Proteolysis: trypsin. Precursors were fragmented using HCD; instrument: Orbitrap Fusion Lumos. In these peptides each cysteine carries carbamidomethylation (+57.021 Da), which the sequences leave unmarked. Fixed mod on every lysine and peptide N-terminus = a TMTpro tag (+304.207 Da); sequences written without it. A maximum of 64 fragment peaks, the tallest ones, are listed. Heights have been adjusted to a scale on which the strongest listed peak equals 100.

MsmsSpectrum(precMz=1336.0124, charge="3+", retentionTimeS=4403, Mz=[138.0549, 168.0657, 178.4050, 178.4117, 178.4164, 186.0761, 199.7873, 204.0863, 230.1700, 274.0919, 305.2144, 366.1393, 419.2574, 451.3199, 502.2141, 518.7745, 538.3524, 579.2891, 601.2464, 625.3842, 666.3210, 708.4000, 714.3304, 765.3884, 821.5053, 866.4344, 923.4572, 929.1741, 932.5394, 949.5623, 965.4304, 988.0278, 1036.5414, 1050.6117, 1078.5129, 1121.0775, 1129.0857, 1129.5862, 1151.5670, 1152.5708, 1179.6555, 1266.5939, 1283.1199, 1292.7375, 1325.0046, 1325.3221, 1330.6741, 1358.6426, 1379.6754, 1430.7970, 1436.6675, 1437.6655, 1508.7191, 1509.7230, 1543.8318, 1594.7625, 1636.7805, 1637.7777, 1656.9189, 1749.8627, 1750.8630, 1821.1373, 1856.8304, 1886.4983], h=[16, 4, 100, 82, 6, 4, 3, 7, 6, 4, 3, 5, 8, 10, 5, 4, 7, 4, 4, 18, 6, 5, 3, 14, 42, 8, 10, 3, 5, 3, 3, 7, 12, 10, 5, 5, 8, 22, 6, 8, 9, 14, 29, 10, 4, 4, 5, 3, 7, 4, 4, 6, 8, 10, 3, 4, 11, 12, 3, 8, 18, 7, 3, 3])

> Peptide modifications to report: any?
No, none to report.

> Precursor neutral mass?
4005.015 Da, i.e. (m/z − 1.00728) × 3.

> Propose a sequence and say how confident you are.
NCSVTGIDDLEQIPADTTDINHLETQPVSSK [0.99]

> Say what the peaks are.
305.2144 [whole tag], 419.2574 [b_1], 451.3199 [y_1], 538.3524 [y_2], 579.2891 [b_2], 601.2464 [PADTTD internal], 625.3842 [y_3], 666.3210 [b_3], 765.3884 [b_4], 821.5053 [y_5], 866.4344 [b_5], 923.4572 [b_6], 932.5394 [y_6-NH3], 949.5623 [y_6], 1036.5414 [b_7], 1050.6117 [y_7], 1129.0857 [y_18++], 1151.5670 [b_8], 1152.5708 [b_8 13C], 1179.6555 [y_8], 1266.5939 [b_9], 1292.7375 [y_9], 1379.6754 [b_10], 1508.7191 [b_11], 1509.7230 [b_11 13C], 1543.8318 [y_11], 1636.7805 [b_12], 1637.7777 [b_12 13C], 1656.9189 [y_12], 1749.8627 [b_13]

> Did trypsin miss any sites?
Missed sites: 0.

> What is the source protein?
Outer kinetochore KNL1 complex subunit KNL1 (KNL1, Q8NG31), residues 1688 to 1718.

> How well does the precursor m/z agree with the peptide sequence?
Calculation gives m/z 1336.0117, hence an error of +0.5 ppm.